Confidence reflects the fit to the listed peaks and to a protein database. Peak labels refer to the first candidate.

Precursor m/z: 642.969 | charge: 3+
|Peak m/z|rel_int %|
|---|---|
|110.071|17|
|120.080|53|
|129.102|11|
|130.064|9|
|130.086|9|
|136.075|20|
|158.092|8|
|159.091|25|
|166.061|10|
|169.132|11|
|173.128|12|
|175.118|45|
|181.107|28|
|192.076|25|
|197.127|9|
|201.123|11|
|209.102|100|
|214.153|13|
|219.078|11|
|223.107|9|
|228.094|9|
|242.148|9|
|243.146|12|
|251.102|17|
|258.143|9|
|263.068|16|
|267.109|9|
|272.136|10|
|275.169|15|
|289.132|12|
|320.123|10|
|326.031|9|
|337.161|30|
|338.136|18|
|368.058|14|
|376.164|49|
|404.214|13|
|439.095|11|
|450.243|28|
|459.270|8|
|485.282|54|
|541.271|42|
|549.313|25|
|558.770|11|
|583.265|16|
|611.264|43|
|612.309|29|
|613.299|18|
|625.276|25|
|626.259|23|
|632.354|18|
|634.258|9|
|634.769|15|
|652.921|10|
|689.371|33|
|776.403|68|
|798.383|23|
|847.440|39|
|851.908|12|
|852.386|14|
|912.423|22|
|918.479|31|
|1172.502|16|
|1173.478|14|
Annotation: 275.17 = y2+, 404.21 = y3+, 541.27 = y4+, 612.31 = y5+, 798.38 = y6+, 912.42 = y7+, 209.10 = b2+, 337.16 = b3+, 450.24 = b4+, 549.31 = b5+, 129.10 = y1-H2O+, 130.09 = y1-NH3+, 258.14 = y2-NH3+, 181.11 = a2+, 110.07 = imm H, 136.08 = imm Y, 159.09 = imm W
Ranking: {"AHQLVMDGYNWAHEQK": 0.65, "AHQLVM[+15.9949]DGFNWAHEQK": 0.25}
Observed mass: 1925.885 Da

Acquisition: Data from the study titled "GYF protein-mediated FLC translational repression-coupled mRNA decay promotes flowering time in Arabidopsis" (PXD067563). The specimen is from Arabidopsis thaliana. Experimental condition: material: seedlings; time: 1 week old; genotype: wild type; treatment: GFP-Trap pull-down; extract: GFP-Trap immunoprecipitate, on-bead digest. Digestion: trypsin. Peptides were fragmented with HCD and the spectra were recorded on Orbitrap Eclipse.